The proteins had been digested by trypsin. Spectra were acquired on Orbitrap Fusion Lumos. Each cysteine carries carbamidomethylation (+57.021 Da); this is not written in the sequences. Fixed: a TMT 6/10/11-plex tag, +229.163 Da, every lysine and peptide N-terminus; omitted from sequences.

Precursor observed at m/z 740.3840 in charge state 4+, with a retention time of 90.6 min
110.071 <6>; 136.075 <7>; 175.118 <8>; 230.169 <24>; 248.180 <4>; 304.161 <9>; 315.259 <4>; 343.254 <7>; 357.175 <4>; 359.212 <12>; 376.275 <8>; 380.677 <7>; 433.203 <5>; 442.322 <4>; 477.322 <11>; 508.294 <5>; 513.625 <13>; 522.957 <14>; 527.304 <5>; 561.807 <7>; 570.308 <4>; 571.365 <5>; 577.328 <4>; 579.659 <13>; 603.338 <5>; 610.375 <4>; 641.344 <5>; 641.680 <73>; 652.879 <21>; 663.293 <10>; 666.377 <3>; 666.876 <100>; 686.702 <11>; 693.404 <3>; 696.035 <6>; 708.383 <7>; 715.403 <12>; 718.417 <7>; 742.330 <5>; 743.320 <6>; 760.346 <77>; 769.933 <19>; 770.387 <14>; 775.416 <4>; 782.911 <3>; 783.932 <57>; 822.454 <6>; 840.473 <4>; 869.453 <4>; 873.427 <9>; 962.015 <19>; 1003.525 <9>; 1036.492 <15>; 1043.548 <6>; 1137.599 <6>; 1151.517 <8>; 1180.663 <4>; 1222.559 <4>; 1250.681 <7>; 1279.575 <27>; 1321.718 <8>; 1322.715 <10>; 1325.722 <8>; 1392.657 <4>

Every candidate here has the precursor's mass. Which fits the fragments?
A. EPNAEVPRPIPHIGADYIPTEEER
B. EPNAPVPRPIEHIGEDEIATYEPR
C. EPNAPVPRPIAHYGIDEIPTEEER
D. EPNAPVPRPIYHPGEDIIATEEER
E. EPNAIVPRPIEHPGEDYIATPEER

Chosen: A (EPNAEVPRPIPHIGADYIPTEEER).

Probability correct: 0.99
Matched peaks:
H immonium	110.07
Y immonium	136.08
y1	175.12
intact tag	230.17
y2	304.16
internal-IGAD	357.18
b1	359.21
y6^2+	380.68
y3	433.20
b12^3+	522.96
b8^2+	561.81
b3	570.31
b14^3+	579.66
b15^3+	603.34
b4	641.34
b16^3+	641.68
y5	663.29
b10^2+	666.88
b17^3+	696.04
b11^2+	715.40
y6-18	742.33
y6-17	743.32
y6	760.35
b5	770.39
b12-17^2+	775.42
b12^2+	783.93
b13^2+	840.47
b6	869.45
y7	873.43
b16^2+	962.02
y8	1036.49
b17^2+	1043.55
y9	1151.52
y10	1222.56
y11	1279.58
y12	1392.66